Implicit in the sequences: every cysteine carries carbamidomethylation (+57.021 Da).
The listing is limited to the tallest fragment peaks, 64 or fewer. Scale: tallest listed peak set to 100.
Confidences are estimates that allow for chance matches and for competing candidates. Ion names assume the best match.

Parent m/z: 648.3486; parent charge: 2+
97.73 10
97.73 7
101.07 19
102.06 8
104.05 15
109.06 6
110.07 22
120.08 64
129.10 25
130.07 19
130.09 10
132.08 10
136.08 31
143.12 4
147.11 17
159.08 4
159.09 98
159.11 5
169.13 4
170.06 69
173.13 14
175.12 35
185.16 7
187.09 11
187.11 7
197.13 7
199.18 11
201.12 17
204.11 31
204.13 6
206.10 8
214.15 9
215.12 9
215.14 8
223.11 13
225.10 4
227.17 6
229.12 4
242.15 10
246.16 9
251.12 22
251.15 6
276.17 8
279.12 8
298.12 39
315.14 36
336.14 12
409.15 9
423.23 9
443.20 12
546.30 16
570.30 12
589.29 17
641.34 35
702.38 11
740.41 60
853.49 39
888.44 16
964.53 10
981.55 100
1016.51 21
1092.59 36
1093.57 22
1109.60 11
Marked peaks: y1 +R at 175.12, y2 +T at 276.17, y3 +F at 423.23, y4 +F at 570.30, y5 +A at 641.34, y6 +V at 740.41, y7 +I at 853.49, y8 +Q at 981.55, y9 +Q at 1109.60, b2 +WQ at 315.14, b3 +Q at 443.20, y8-NH3 at 964.53, y9-NH3 at 1092.59, y9-H2O++ at 546.30, b2-NH3 at 298.12, internal QI-CO at 214.15, internal QI at 242.15, Q immonium at 101.07, F immonium at 120.08, W immonium at 159.09
Call: WQQIVAFFTR (firm, 99%)
PTMs: none
Monoisotopic mass: 1294.6822 Da
Error: +0.3 ppm
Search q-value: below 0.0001
Protein match: Discs large MAGUK scaffold protein 1 (Dlg1, D3Z3B8)
Location: 53-62
Precursor neutral mass: 1294.683 Da
Residues the ladder does not order: none

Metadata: The biological material was derived from Mus musculus. The sample: material: whole brain; genotype: wild type (Grb2 fl/fl control). Proteins were cut into peptides with trypsin. Spectra from Q Exactive Plus, fragmentation method HCD.